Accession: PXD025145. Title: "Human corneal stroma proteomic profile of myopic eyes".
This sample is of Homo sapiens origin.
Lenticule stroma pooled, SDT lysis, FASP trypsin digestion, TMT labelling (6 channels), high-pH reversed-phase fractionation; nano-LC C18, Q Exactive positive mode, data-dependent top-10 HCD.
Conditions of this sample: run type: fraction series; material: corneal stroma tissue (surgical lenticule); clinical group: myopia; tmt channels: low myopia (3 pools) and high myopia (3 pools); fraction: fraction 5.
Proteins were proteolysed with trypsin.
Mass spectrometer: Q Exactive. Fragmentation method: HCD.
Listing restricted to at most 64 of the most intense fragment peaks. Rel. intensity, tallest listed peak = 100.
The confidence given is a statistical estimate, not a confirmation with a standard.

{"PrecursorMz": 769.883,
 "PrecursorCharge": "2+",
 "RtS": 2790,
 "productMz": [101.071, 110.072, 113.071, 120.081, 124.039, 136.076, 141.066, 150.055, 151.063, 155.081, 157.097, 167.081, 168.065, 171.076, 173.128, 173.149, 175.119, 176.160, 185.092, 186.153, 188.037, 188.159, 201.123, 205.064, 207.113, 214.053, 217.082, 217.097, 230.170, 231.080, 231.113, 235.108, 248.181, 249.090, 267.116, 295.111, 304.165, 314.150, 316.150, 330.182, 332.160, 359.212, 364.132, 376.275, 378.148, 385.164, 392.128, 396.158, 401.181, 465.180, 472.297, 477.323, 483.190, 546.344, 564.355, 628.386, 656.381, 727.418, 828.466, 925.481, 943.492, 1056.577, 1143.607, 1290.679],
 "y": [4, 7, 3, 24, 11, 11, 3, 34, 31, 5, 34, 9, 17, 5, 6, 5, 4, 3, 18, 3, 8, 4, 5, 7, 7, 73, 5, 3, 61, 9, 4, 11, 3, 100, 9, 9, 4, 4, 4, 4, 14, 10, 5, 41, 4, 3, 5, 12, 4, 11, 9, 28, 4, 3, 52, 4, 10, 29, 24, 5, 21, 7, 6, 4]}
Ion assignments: 376.275 -> y1 +K[TMT6plex], 477.323 -> y2 +T, 564.355 -> y3 +S, 727.418 -> y4 +Y, 828.466 -> y5 +T, 943.492 -> y6 +D, 1056.577 -> y7 +L, 1143.607 -> y8 +S, 1290.679 -> y9 +F, 249.090 -> b2 +TM[Oxidation], 396.158 -> b3 +F, 483.190 -> b4 +S, 546.344 -> y3-H2O, 925.481 -> y6-H2O, 185.092 -> b2-CH4SO, 231.080 -> b2-H2O, 332.160 -> b3-CH4SO, 378.148 -> b3-H2O, 465.180 -> b4-H2O, 173.128 -> internal-SL-CO, 201.123 -> internal-SL, 207.113 -> internal-FS-CO, 217.082 -> internal-DT, 217.097 -> internal-FS-H2O, 235.108 -> internal-FS, 267.116 -> internal-M[Oxidation]F-CO, 295.111 -> internal-M[Oxidation]F, 316.150 -> internal-SLD, 120.081 -> imm. F, 136.076 -> imm. Y, 230.170 -> tag ion
Leading candidate: TM[Oxidation]FSLDTYSTK[TMT6plex] (confidence 99%)
Modifications: oxidation on M2 and a TMT 6/10/11-plex tag on K11; Calculated monoisotopic mass: 1537.7537 Da; Backbone bonds with an ion: 9 of 10; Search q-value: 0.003; Protein: Collagen alpha-3(VI) chain (COL6A3, P12111); Precursor neutral mass: 1537.751 Da; Order not shown by the fragments: T1-M2